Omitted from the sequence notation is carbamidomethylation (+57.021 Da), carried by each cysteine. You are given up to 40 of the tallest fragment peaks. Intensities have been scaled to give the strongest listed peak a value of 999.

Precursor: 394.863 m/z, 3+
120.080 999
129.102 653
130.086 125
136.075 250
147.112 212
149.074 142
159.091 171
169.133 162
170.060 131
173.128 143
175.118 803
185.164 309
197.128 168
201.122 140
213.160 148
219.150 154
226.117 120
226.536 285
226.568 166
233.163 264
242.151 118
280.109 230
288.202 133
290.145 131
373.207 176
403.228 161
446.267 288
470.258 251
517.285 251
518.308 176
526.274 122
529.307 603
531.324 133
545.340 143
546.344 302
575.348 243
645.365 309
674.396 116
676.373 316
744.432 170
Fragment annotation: 175.118 = y1 +R, 290.145 = y2 +D, 403.228 = y3 +L, 531.324 = y4 +K, 645.365 = y5 +N, 744.432 = y6 +V, 526.274 = y8++ +CF, 120.080 = imm(F)
Peptide call: MCFVNKLDR (very high)
Mods: only the fixed ones | Chemical formula: C50H83N15O14S2 | Calculated mass: 1181.5685 Da | Share of listed intensity explained: 29% | Cleavages seen: 7 of 8 | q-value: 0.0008

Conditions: Sample conditions: material: tomb wall material. The protease used was trypsin. Data acquired on Orbitrap Exploris 480.